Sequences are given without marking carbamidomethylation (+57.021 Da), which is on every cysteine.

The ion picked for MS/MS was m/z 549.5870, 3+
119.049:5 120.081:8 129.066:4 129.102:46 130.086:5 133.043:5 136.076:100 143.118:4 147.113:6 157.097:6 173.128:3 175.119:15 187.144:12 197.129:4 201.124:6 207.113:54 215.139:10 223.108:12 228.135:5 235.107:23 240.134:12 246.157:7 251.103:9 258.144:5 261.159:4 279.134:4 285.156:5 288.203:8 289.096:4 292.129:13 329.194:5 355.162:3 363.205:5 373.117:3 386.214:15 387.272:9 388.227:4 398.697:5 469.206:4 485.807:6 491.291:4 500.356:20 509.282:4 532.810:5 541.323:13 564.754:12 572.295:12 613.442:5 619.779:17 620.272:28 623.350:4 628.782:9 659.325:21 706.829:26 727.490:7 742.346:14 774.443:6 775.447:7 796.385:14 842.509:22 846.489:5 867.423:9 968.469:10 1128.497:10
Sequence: YAGVQCTAHSWGPGR
How sure: 0.99
Other possibilities: nothing close
Precursor mass error: -1.7 ppm; Intensity explained: 65%; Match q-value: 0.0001; Source protein: Large ribosomal subunit protein uL4 (GL50803_0017547, A8B7H8); Location: 53-67; Precursor neutral mass: 1645.739 Da
Ion assignments: int AG (129.066); int GV-CO (129.102); imm(C(cam)) (133.043); imm(Y) (136.076); int GV (157.097); y1 (175.119); a2 (207.113); int VQ (228.135); b2 (235.107); int GVQ (285.156); int QC (289.096); b3 (292.129); y3 (329.194); y4 (386.214); y7^2 (398.697); y10^2 (564.754); y5 (572.295); y11-H2O^2 (619.779); y11-NH3^2 (620.272); y11^2 (628.782); y6 (659.325); y13^2 (706.829); y14^2 (742.346); y7 (796.385); y8 (867.423); y9 (968.469); y10 (1128.497)
Probably co-isolated: EKDNILVIR, 2+, precursor 550.33. Ions: b2 (258.144); y2 (288.203); y3 (387.272); y4 (500.356); y5 (613.442); y7 (842.509)

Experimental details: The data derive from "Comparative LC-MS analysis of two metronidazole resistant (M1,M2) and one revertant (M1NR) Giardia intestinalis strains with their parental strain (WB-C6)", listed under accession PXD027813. The sample is from Giardia lamblia ATCC 50803. Conditions of this sample: material: trophozoite cells; medium: TYI-S-33; strain: WB-C6; genotype: parental, metronidazole sensitive. The sample was digested using trypsin. Mass spectrometer: Q Exactive Plus. Fragmentation method: HCD.